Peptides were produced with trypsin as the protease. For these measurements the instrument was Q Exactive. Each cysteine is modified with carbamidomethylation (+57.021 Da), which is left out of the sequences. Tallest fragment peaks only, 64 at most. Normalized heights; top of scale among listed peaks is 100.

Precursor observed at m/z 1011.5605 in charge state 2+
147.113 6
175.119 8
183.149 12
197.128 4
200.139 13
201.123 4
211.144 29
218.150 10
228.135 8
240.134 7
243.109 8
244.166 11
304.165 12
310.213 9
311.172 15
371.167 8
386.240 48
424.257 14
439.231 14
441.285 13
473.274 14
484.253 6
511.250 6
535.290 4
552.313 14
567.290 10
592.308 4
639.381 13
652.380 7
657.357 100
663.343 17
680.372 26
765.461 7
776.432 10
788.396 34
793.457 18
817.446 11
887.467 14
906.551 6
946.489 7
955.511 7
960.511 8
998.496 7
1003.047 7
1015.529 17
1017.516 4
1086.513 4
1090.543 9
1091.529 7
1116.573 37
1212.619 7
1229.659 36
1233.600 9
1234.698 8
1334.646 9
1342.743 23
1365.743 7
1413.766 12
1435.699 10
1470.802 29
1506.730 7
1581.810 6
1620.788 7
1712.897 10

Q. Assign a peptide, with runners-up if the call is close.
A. LPVNQGAILTQVMPSSPAAK, confident

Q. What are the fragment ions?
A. 147.113 is y1+, 218.150 is y2+, 386.240 is y4+, 473.274 is y5+, 657.357 is y7+, 788.396 is y8+, 887.467 is y9+, 1015.529 is y10+, 1116.573 is y11+, 1229.659 is y12+, 1342.743 is y13+, 1413.766 is y14+, 1470.802 is y15+, 1712.897 is y17+, 211.144 is b2+, 310.213 is b3+, 424.257 is b4+, 552.313 is b5+, 680.372 is b7+, 793.457 is b8+, 906.551 is b9+, 1365.743 is b13+, 200.139 is y2-H2O+, 201.123 is y2-NH3+, 998.496 is y10-NH3+, 1212.619 is y12-NH3+, 1581.810 is y16-NH3+, 946.489 is y19-NH3++, 535.290 is b5-NH3+, 592.308 is b6-NH3+, 663.343 is b7-NH3+, 776.432 is b8-NH3+, 183.149 is a2+, 652.380 is a7+, 765.461 is a8+, 1003.047 is precursor-NH3++, 197.128 is PV internal, 228.135 is QV internal, 240.134 is PAA internal, 243.109 is NQ internal, 311.172 is PVN internal, 371.167 is NQGA internal, 439.231 is PVNQ internal, 511.250 is PSSPAA internal, 567.290 is PVNQGA internal

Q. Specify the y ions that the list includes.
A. y1, y2, y4, y5, y7, y8, y9, y10, y11, y12, y13, y14, y15 and y17.